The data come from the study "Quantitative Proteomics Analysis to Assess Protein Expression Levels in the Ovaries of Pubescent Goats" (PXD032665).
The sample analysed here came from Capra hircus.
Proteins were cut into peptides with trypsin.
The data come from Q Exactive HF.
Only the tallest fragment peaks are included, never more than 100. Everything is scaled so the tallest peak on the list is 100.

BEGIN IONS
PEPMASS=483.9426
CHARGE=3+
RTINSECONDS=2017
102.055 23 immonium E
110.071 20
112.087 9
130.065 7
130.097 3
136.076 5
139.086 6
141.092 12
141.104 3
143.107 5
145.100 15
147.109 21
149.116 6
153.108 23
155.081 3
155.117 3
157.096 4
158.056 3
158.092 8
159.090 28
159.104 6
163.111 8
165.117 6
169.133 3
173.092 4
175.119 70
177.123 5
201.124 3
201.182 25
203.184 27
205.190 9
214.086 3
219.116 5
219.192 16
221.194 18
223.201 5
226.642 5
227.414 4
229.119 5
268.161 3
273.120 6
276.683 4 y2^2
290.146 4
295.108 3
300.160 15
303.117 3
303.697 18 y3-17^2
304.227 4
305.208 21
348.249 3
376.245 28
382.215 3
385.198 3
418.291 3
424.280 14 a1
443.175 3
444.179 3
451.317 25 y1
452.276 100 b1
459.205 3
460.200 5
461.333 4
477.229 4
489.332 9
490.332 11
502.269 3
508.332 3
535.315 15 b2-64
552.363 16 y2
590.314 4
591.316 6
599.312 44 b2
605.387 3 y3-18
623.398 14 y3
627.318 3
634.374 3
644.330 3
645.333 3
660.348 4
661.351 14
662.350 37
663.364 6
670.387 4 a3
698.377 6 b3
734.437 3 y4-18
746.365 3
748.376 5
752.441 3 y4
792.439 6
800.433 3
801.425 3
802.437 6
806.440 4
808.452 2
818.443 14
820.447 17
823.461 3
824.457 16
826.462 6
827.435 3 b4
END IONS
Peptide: [iTRAQ8plex]-FM[Oxidation]VEATK[iTRAQ8plex] (very strong)
Elemental formula: C51[13C]14H108N14[15N]2O18S
Theoretical neutral mass: 1448.8159 Da
Error: -6.8 ppm
Explained intensity: 29%
Bonds covered: 6 of 6
Precursor neutral mass: 1448.806 Da
Residues the ladder does not order: none